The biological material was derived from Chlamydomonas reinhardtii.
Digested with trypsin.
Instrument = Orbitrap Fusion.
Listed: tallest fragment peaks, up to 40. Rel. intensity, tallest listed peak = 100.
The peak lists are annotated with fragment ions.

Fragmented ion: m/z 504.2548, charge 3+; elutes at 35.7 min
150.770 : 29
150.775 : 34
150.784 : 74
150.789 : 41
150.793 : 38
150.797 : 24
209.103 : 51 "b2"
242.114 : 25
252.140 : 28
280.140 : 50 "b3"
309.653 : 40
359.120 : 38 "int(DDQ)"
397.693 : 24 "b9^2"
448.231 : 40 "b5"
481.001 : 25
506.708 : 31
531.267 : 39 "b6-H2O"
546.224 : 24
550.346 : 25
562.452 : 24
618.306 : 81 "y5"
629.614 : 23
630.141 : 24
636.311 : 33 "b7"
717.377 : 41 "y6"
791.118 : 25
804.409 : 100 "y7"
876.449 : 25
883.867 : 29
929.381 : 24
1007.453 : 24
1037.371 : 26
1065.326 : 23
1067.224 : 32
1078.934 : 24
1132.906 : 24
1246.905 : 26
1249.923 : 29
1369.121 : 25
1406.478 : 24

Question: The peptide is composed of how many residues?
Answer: It contains 15 residues.

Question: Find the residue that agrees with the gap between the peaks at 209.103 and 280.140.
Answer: Difference 71.037, in line with alanine (A) (residue mass 71.037).

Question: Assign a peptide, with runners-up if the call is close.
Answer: HAAPATSASVDDQIK
Reliability: secure
Other candidates: n/a

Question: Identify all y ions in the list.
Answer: y5, y6 and y7.

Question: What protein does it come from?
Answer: Glutaredoxin domain-containing protein (CHLRE_07g325600v5, A0A2K3DJC9), residues 43 to 57.